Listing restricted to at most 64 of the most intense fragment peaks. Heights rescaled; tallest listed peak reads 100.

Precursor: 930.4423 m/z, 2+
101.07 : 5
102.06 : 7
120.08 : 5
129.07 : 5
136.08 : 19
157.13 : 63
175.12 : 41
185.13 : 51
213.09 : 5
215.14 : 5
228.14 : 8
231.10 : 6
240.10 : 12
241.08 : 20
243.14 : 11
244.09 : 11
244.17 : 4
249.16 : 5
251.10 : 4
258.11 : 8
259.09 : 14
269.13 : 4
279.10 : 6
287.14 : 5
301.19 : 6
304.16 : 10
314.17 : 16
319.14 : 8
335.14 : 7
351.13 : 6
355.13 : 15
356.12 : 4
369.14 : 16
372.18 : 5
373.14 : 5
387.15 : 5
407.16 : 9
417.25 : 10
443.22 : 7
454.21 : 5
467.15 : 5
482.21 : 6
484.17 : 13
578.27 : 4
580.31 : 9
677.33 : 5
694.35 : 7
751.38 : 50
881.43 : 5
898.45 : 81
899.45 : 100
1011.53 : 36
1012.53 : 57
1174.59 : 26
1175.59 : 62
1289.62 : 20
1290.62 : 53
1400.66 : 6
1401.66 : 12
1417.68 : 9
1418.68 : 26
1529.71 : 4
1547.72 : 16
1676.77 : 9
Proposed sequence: ALEEQDYIFGNYIER, 0.99
Modified residues: none
Chemical formula: C84H122N20O28
Calculated monoisotopic mass: 1858.8737 Da
Precursor error: -2.0 ppm
Bond coverage: 13 of 14
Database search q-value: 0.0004
Source protein: Inter-alpha-trypsin inhibitor heavy chain H3 (ITIH3, A0A6J2CIA4)
Position in protein: 542-556
Organism: Zalophus californianus
Neutral mass: 1858.870 Da
Stretches of unproven order: A1-L2
Interpreted peaks: 175.12 y1 | 304.16 y2 | 417.25 y3 | 580.31 y4 | 694.35 y5 | 751.38 y6 | 898.45 y7 | 1011.53 y8 | 1174.59 y9 | 1289.62 y10 | 1417.68 y11 | 185.13 b2 | 314.17 b3 | 443.22 b4 | 287.14 y2-NH3 | 677.33 y5-NH3 | 881.43 y7-NH3 | 1400.66 y11-NH3 | 157.13 a2 | 215.14 LE-CO internal | 231.10 EE-CO internal | 240.10 EQ-H2O internal | 241.08 EE-H2O internal | 243.14 LE internal | 244.09 QD internal | 251.10 DY-CO internal | 258.11 EQ internal | 259.09 EE internal | 279.10 DY internal | 319.14 FGN internal | 335.14 GNY internal | 355.13 EQD-H2O internal | 369.14 EEQ-H2O internal | 372.18 LEE internal | 373.14 EQD internal | 387.15 EEQ internal | 407.16 QDY internal | 482.21 FGNY internal | 101.07 immonium Q | 102.06 immonium E | 120.08 immonium F | 136.08 immonium Y

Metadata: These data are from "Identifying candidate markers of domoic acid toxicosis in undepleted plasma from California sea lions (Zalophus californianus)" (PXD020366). Biological source: Zalophus californianus. Conditions of this sample: material: plasma, undepleted. Proteins were digested with trypsin. Instrument used: Orbitrap Fusion Lumos.